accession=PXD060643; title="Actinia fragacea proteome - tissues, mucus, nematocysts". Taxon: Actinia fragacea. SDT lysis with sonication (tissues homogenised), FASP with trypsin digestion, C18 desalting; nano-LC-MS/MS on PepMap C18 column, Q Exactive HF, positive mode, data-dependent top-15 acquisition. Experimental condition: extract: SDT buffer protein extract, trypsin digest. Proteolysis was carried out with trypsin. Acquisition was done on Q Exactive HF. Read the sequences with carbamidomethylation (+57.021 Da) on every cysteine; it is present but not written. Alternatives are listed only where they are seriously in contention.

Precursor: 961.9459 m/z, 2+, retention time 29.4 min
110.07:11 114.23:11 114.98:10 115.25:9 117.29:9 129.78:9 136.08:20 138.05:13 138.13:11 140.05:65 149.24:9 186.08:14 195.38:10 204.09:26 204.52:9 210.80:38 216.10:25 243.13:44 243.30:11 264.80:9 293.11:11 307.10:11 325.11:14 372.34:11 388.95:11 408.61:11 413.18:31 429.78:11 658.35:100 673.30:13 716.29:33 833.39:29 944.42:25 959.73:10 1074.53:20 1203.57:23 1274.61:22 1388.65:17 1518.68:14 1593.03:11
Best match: LEYENAELQNNYSHAK - good, 90%
Modified residues: none
Precursor mass error: -1.8 ppm
Source protein: Major antigen-like (LOC116302483, A0A6P8IMP2)
Measured neutral mass: 1921.877 Da
Fragment assignments: 110.07 is imm H, 136.08 is imm Y, 243.13 is b2, 833.39 is y7, 1074.53 is y9, 1203.57 is y10, 1274.61 is y11, 1388.65 is y12